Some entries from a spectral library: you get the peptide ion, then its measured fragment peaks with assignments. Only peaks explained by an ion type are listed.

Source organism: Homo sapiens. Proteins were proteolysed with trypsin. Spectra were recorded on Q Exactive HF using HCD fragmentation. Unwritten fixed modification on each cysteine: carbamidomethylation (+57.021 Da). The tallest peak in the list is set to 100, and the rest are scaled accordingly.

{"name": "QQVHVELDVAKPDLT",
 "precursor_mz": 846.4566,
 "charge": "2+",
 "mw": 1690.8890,
 "mz": [1336.722, 1247.688, 1230.665, 1229.680, 1199.667, 1119.587, 1102.550, 1101.570, 1100.593, 1048.559, 1031.522, 1030.544, 949.490, 932.458, 931.475, 837.950, 837.445, 817.438, 743.442, 721.374, 704.349, 644.366, 592.326, 575.302, 573.328, 493.256, 476.227, 457.231, 454.271, 445.230, 427.221, 356.195, 338.183, 326.171, 257.125, 240.099, 239.115, 233.151, 213.087, 200.140],
 "i": [11, 19, 17, 16, 19, 33, 31, 29, 19, 22, 29, 17, 19, 26, 19, 40, 35, 14, 11, 16, 20, 17, 15, 25, 21, 16, 30, 11, 19, 100, 23, 24, 11, 64, 34, 15, 14, 10, 61, 19],
 "label": ["y12", "b11", "b11-NH3", "b11-H2O", "y11", "b10", "b10-NH3", "b10-H2O", "y10", "b9", "b9-NH3", "b9-H2O", "b8", "b8-NH3", "b8-H2O", "precursor-NH3++", "precursor-H2O++", "b7-NH3", "y7", "b6", "b6-NH3", "y6", "b5", "b5-NH3", "y5", "b4", "b4-NH3", "int VELD", "int KPDL", "y4", "y4-H2O", "b3", "b3-H2O", "int PDL", "b2", "b2-NH3", "b2-H2O", "y2", "int PD", "int AK"]}
Confidence: near certain

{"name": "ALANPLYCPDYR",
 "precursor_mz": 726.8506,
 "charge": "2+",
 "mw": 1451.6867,
 "mz": [1083.492, 873.348, 717.854, 710.286, 542.246, 338.183, 256.165, 185.128, 175.119, 157.134, 136.076],
 "i": [100, 64, 39, 43, 41, 79, 22, 76, 62, 62, 69],
 "label": ["y8", "y6", "precursor-H2O++", "y5", "y8++", "y2", "b3", "b2", "y1", "a2", "imm. Y"]}
Confidence: near certain

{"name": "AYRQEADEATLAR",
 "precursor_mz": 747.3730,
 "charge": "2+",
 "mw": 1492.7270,
 "mz": [1103.521, 846.431, 834.371, 738.862, 738.365, 660.370, 648.308, 531.320, 391.211, 235.107, 175.119, 136.076],
 "i": [12, 13, 29, 14, 12, 27, 11, 12, 14, 16, 44, 100],
 "label": ["y10", "y8", "b7", "precursor-NH3++", "precursor-H2O++", "y6", "b5", "y5", "b3", "b2", "y1", "imm. Y"]}
Confidence: near certain

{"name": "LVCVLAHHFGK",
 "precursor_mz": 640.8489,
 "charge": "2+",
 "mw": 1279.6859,
 "mz": [1068.544, 908.509, 809.440, 793.434, 696.356, 625.317, 584.306, 534.773, 488.259, 472.256, 373.191, 351.201, 285.134, 275.125, 260.105, 232.111, 213.159, 204.133, 185.165, 185.128, 157.133, 147.113, 133.043, 130.086, 129.102, 120.081, 110.071],
 "i": [52, 27, 48, 7, 42, 23, 19, 27, 27, 12, 59, 23, 10, 7, 31, 34, 42, 20, 100, 8, 6, 31, 53, 15, 24, 39, 16],
 "label": ["y9", "y8", "y7", "b7", "y6", "y5", "y10++", "y9++", "y4", "b4", "b3", "y3", "int HF", "int HH", "int VC", "int VC-CO", "b2", "y2", "a2", "int LA", "int LA-CO", "y1", "imm. C(cam)", "y1-NH3", "y1-H2O", "imm. F", "imm. H"]}
Confidence: near certain

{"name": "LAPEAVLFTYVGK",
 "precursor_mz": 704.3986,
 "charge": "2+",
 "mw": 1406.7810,
 "mz": [997.584, 926.536, 827.455, 714.378, 612.335, 397.207, 298.139, 204.134, 185.127, 157.133, 147.113, 136.075, 130.086, 129.102, 120.081, 102.055],
 "i": [17, 9, 13, 14, 16, 11, 28, 18, 10, 14, 30, 23, 16, 59, 100, 15],
 "label": ["y9", "y8", "y7", "y6", "y11++", "int PEAV", "int APE", "y2", "b2", "a2", "y1", "imm. Y", "y1-NH3", "y1-H2O", "imm. F", "imm. E"]}
Confidence: near certain

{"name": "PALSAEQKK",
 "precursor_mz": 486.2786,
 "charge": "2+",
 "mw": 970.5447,
 "mz": [971.546, 874.499, 803.456, 690.377, 603.343, 532.307, 514.299, 403.267, 386.243, 385.257, 345.691, 329.144, 288.119, 275.207, 258.109, 257.161, 240.098, 201.123, 169.096, 159.077, 147.113, 141.102, 131.081, 130.086, 129.102, 102.055, 101.071, 86.097, 84.081, 84.045, 70.066],
 "i": [2, 3, 6, 30, 11, 6, 3, 5, 4, 3, 5, 2, 3, 8, 3, 3, 2, 2, 7, 4, 5, 6, 4, 2, 18, 3, 4, 100, 10, 6, 67],
 "label": ["precursor", "y8", "y7", "y6", "y5", "y4", "y4-H2O", "y3", "y3-NH3", "y3-H2O", "y6++", "int AEQ", "int SAE", "y2", "int EQ", "int QK", "int EQ-H2O", "int LS", "b2", "int SA", "y1", "a2", "int SA-CO", "y1-NH3", "y1-H2O", "imm. E", "imm. Q", "imm. L/I", "imm. K-NH3", "imm. E-H2O", "imm. P"]}
Confidence: near certain